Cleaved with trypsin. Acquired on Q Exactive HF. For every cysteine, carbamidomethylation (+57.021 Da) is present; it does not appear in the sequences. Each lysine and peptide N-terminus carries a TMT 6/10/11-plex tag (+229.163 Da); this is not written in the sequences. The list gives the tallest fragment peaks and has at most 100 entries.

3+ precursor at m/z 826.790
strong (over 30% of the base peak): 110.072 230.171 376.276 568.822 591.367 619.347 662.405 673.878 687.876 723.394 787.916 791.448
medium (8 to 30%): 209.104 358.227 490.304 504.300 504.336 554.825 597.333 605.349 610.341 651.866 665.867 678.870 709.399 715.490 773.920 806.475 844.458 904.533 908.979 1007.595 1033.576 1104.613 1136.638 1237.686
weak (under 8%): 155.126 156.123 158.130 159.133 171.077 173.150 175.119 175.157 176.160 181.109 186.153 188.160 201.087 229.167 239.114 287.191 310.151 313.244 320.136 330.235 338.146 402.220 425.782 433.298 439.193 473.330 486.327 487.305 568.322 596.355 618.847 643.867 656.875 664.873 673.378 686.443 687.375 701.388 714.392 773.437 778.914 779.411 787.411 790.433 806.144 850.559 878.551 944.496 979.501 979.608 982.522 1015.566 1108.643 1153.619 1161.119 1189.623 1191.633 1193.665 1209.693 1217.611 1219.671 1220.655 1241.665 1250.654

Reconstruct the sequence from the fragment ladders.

Precursor m/z = 826.790, charge = 3+, neutral mass = 2477.348 Da.

y fragments, read from the C-terminus, starting with one water and one proton (19.018):
y1 376.276: +357.258 = K(+229.16)
y2 504.336: +128.060 = Q
y3 591.367: +87.031 = S
y4 662.405: +71.038 = A
y5 791.448: +129.043 = E
y6 904.533: +113.085 = L/I
y7 1033.576: +129.043 = E
y8 1104.613: +71.037 = A
y9 1241.665: +137.052 = H
Mass difference, last y ion to MH+: 1236.69 = a gap that this step does not resolve

b fragments, read from the N-terminus, starting with one proton (1.007):
b1 358.227: +357.220 = Q with the terminal +229.16
b2 715.490: +357.263 = K(+229.16)
b3 878.551: +163.061 = Y
b4 1007.595: +129.044 = E
b5 1136.638: +129.043 = E
b6 1237.686: +101.048 = T

It matches QKYEETHAELEASQK, which is 2477.337 Da by calculation. Caveat: nothing in these steps tells L from I.

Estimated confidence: very high, 99%
Explained peaks: 376.28 y1 | 504.34 y2 | 591.37 y3 | 662.41 y4 | 791.45 y5 | 904.53 y6 | 1033.58 y7 | 1104.61 y8 | 1241.67 y9 | 358.23 b1 | 715.49 b2 | 878.55 b3 | 1007.60 b4 | 504.30 b4++ | 1136.64 b5 | 568.82 b5++ | 1237.69 b6 | 619.35 b6++ | 687.88 b7++ | 723.39 b8++ | 787.92 b9++ | 844.46 b10++ | 908.98 b11++ | 944.50 b12++ | 486.33 y2-H2O | 487.31 y2-NH3 | 773.44 y5-H2O | 1015.57 y7-H2O | 1219.67 b6-H2O | 1220.66 b6-NH3 | 610.34 b6-H2O++ | 678.87 b7-H2O++ | 714.39 b8-H2O++ | 778.91 b9-H2O++ | 979.50 b13-NH3++ | 330.24 a1 | 850.56 a3 | 1108.64 a5 | 1209.69 a6 | 181.11 HA-CO internal | 201.09 AE internal | 209.10 HA internal | 239.11 TH internal | 310.15 THA internal | 320.14 HAE-H2O internal | 338.15 HAE internal | 439.19 ETHA internal | 779.41 KYEE internal | 110.07 immonium H | 230.17 whole tag